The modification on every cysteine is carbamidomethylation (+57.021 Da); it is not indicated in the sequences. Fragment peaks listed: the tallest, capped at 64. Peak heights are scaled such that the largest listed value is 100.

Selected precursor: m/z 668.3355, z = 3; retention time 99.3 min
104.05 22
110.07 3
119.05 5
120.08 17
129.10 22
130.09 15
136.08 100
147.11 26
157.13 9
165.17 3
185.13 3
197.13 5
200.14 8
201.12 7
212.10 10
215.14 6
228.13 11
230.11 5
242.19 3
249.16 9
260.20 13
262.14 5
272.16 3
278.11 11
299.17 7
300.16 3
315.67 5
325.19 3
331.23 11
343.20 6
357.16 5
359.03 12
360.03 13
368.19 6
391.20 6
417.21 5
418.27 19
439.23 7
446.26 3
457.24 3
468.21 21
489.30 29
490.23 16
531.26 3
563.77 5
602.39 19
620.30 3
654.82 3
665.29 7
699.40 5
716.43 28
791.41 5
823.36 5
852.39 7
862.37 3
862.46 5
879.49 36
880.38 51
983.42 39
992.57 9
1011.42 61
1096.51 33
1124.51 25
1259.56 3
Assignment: YTERDASGMLYNLASAIK
Est. probability: 0.99
Formula: C87H139N23O29S
Theoretical neutral mass: 2001.9830 Da
Error: +0.8 ppm
Matched intensity: 79%
Cleavages seen: 12 of 17
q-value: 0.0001
From protein: Serine/threonine-protein kinase DCLK1 (Dclk1, Q9JLM8)
Location: 499-516
Stretches of unproven order: Y1-D5, A6-S7
Ions assigned:
| m/z | ion |
|---|---|
| 104.05 | immonium M |
| 129.10 | y1-H2O |
| 130.09 | y1-NH3 |
| 136.08 | immonium Y |
| 147.11 | y1 |
| 157.13 | internal LA-CO |
| 185.13 | internal LA |
| 200.14 | internal NL-CO |
| 201.12 | y4-NH3²⁺ |
| 212.10 | internal ASA-H2O |
| 228.13 | internal NL |
| 230.11 | internal ASA |
| 242.19 | y2-H2O |
| 260.20 | y2 |
| 272.16 | internal LAS |
| 278.11 | internal YN |
| 299.17 | internal NLA |
| 331.23 | y3 |
| 343.20 | internal LASA |
| 391.20 | internal LYN |
| 418.27 | y4 |
| 489.30 | y5 |
| 602.39 | y6 |
| 665.29 | b5 |
| 699.40 | y7-NH3 |
| 716.43 | y7 |
| 823.36 | b7 |
| 852.39 | a8 |
| 862.37 | b8-H2O |
| 862.46 | y8-NH3 |
| 879.49 | y8 |
| 880.38 | b8 |
| 983.42 | a9 |
| 992.57 | y9 |
| 1011.42 | b9 |
| 1096.51 | a10 |
| 1124.51 | b10 |

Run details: The sample material stems from Mus musculus. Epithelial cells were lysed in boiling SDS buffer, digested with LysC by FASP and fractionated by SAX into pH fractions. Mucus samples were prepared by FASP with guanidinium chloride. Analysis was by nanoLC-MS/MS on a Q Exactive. Sample conditions: fraction: SAX fraction pH 3. Note that fragmentation was by HCD.